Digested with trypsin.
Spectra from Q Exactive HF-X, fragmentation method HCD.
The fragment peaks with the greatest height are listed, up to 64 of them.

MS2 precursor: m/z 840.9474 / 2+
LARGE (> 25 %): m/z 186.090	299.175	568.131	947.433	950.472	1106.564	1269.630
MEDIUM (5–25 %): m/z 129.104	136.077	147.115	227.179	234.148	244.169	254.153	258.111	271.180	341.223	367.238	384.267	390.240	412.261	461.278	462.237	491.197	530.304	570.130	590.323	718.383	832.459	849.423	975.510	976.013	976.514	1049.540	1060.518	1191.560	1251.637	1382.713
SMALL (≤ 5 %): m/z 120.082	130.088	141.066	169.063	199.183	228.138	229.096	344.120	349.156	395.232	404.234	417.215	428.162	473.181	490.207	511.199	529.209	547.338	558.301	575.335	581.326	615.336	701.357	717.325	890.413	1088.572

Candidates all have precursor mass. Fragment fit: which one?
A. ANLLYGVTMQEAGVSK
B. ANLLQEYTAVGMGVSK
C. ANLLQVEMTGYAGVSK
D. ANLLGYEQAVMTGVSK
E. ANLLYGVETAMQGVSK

ANLLYGVTMQEAGVSK, choice A.

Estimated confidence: 0.99
Fragment ions: 129.10 [y1-H2O]; 130.09 [y1-NH3]; 136.08 [imm(Y)]; 147.12 [y1]; 169.06 [b2-NH3]; 186.09 [b2]; 199.18 [int LL-CO]; 227.18 [int LL]; 228.14 [int NL]; 234.15 [y2]; 258.11 [int QE]; 271.18 [a3]; 299.18 [b3]; 341.22 [int NLL]; 384.27 [a4]; 390.24 [y4]; 395.23 [b4-NH3]; 412.26 [b4]; 461.28 [y5]; 558.30 [b5-NH3]; 590.32 [y6]; 701.36 [y7-NH3]; 718.38 [y7]; 832.46 [b8]; 849.42 [y8]; 950.47 [y9]; 1049.54 [y10]; 1106.56 [y11]; 1269.63 [y12]; 1382.71 [y13]
Probably mixed in: NGGNFMIGGDDAQAWK (2+), giving 229.10 [b3]; 404.23 [y3]; 490.21 [b5]; 890.41 [y8]; 947.43 [y9]; 1060.52 [y10]; 1191.56 [y11]